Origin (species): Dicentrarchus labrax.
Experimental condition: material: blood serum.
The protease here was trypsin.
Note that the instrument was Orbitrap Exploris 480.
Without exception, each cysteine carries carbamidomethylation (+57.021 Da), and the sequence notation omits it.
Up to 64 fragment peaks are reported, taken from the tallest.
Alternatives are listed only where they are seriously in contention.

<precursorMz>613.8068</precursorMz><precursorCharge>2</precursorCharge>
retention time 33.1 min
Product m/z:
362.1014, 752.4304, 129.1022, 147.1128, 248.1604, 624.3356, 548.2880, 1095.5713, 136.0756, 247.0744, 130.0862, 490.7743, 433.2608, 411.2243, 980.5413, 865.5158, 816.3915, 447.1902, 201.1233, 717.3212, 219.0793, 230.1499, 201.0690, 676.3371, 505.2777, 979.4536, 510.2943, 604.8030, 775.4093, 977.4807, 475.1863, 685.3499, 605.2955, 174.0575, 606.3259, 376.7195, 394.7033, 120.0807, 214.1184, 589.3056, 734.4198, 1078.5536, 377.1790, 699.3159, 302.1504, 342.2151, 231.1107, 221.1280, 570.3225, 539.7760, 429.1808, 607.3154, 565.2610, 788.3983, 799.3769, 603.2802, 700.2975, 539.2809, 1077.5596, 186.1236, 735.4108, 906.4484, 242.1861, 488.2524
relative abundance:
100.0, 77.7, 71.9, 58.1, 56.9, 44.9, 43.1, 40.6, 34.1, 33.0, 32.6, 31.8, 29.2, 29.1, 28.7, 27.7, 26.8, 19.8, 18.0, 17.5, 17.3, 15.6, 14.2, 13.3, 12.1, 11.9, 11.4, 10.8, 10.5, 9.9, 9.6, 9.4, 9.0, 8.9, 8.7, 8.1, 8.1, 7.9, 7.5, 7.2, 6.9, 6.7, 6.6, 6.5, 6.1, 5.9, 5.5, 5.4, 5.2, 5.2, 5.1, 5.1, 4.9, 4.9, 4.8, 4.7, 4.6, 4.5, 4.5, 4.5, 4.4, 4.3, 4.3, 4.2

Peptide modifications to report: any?
No modifications to list.

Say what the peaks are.
  129.1022 y1-H2O
  130.0862 y1-NH3
  136.0756 immonium Y
  147.1128 y1
  186.1236 int NV-CO
  214.1184 int NV
  219.0793 a2
  230.1499 y2-H2O
  242.1861 int IK
  247.0744 b2
  248.1604 y2
  342.2151 int KNV
  362.1014 b3
  376.7195 y6++
  377.1790 int NVY
  411.2243 y3
  433.2608 y7++
  447.1902 a4
  475.1863 b4
  490.7743 y8++
  505.2777 int KNVY
  510.2943 y4
  539.2809 y9-H2O++
  539.7760 y9-NH3++
  548.2880 y9++
  603.2802 b5
  604.8030 prec-H2O++
  605.2955 prec-NH3++
  606.3259 y5-H2O
  624.3356 y5
  699.3159 b6-H2O
  700.2975 b6-NH3
  717.3212 b6
  734.4198 y6-H2O
  735.4108 y6-NH3
  752.4304 y6
  788.3983 a7
  816.3915 b7
  865.5158 y7
  979.4536 b8
  980.5413 y8
  1077.5596 y9-H2O
  1095.5713 y9

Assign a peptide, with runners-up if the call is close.
MDDIKNVYTK
Assignment confidence: 99%